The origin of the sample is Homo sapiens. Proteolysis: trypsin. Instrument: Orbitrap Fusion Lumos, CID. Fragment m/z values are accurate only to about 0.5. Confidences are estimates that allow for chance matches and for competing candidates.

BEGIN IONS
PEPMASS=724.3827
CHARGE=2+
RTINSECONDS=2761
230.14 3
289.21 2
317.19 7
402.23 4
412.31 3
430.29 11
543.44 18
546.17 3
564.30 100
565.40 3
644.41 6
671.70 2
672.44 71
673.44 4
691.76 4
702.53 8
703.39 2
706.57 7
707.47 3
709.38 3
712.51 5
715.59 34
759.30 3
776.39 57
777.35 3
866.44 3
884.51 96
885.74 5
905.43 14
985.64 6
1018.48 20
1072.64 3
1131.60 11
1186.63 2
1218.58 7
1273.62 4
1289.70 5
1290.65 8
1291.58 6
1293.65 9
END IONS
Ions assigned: y5 at 564.30, y7 at 776.39, y8 at 905.43, y9 at 1018.48, y10 at 1131.60, b1 at 317.19, b2 at 430.29, b3 at 543.44, b4 at 672.44, b6 at 884.51, b7 at 985.64, b8 at 1072.64, b9 at 1186.63, b10 at 1273.62, y7-NH3 at 759.30, b2-H2O at 412.31, b6-H2O at 866.44, a1 at 289.21, a2 at 402.23, a4 at 644.41, p-H2O++ at 715.59, y5 M+1 at 565.40, b4 M+1 at 673.44, y7 M+1 at 777.35
ID: [TMT6plex]-SILEPDTSNSR
Match confidence: confident
Modifications: a TMT 6/10/11-plex tag on the N-terminus
Monoisotopic mass: 1446.7517 Da
Error: -0.6 ppm
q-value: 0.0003
Precursor neutral mass: 1446.751 Da